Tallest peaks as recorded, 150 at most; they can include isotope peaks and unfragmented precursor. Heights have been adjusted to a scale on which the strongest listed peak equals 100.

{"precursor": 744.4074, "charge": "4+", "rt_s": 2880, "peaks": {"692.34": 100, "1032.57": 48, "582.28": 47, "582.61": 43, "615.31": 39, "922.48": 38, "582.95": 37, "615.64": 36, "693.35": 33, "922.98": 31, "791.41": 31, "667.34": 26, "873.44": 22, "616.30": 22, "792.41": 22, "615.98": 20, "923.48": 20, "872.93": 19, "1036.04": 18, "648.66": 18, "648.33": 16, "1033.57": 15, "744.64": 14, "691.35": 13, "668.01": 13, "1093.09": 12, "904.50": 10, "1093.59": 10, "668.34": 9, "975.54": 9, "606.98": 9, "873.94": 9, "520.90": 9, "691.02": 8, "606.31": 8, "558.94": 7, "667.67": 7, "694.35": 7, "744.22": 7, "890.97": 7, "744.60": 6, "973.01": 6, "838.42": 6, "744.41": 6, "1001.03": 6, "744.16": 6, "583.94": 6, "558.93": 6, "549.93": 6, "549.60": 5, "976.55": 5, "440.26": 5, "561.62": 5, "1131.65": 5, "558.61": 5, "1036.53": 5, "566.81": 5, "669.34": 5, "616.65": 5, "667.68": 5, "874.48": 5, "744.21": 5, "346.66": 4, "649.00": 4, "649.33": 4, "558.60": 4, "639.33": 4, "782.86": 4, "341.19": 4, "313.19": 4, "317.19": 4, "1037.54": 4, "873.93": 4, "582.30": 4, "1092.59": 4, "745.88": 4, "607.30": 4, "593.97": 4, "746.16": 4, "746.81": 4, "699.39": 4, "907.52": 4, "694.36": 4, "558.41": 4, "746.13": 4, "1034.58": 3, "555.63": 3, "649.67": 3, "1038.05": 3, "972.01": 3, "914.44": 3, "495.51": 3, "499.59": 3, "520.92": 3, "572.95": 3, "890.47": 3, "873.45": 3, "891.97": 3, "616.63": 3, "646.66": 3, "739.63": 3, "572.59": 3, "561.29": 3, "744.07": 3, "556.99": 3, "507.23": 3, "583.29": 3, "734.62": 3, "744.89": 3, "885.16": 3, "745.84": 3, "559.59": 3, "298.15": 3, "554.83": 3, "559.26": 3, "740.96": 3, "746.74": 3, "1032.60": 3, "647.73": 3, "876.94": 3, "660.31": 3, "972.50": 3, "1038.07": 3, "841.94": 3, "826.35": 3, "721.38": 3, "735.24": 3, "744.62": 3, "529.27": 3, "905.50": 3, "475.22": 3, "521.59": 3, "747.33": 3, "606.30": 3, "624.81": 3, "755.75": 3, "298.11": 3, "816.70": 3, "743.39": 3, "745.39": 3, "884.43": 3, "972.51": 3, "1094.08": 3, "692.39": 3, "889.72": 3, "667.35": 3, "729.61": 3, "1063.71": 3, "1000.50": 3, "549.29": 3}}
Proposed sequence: M(ox)RIAEVYHGRLAM(ox)LAVVGALVPDYLGK (prob. 0.99)
Modifications: oxidation on M1 and oxidation on M13; Formula: C134H220N36O36S2; Precursor mass error: +2.4 ppm; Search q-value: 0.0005; Residues whose order the peaks leave open: M1-A15, P22-Y24, L25-K27
Peak identities:
317.19 y3
692.34 y6
791.41 y7
904.50 y8
975.54 y9
1032.57 y10
1131.65 y11
872.93 b15 2+
582.28 b15 3+
922.48 b16 2+
648.66 b17 3+
1036.04 b19 2+
691.35 b19 3+
1093.09 b20 2+
615.31 b10 2+ or b16 3+
905.50 y8 M+1
976.55 y9 M+1

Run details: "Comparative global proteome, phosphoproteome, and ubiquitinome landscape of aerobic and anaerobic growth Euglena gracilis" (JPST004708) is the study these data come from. The sample is from Euglena gracilis. Experimental condition: strain: NIES-48; material: cells; treatment: anaerobic (sealed, dark, no shaking, 2 days); medium: nitrogen-free modified Cramer-Myers medium pH 3.5; extract: K-epsilon-GG ubiquitin remnant peptide enrichment; method: timsTOF HT, 60 min gradient, DDA. The proteins had been digested by trypsin. Fragment tolerance: 0.5 m/z.